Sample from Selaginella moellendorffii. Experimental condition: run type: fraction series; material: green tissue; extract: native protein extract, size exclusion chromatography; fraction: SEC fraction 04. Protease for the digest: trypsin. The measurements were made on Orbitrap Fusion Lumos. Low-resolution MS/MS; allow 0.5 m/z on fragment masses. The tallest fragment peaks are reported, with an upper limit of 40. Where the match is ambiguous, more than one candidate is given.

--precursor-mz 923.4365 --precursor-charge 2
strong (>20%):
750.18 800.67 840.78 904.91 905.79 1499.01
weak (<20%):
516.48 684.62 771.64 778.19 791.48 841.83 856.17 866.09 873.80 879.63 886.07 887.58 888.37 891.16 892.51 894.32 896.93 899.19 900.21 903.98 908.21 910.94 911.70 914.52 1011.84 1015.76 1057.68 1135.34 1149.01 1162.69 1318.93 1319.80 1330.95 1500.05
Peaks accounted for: 516.48 [y4] | 684.62 [y6] | 771.64 [y7] | 1015.76 [y9] | 1499.01 [y14] | 750.18 [y14++] | 800.67 [y15++] | 1162.69 [b11] | 1057.68 [b10-H2O] | 914.52 [precursor-H2O++] | 1500.05 [y14 M+1]
Candidate peptides:
  FVTPDGDVDESPAPPFR (fairly high)
Modified residues: none | Formula: C83H120N20O28 | Calculated mass: 1844.8581 Da | Explained intensity: 44% | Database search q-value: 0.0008 | Neutral mass: 1844.858 Da | Residues the ladder does not order: F1-V2, P4-V8, D9-E10, P12-A13, P14-R17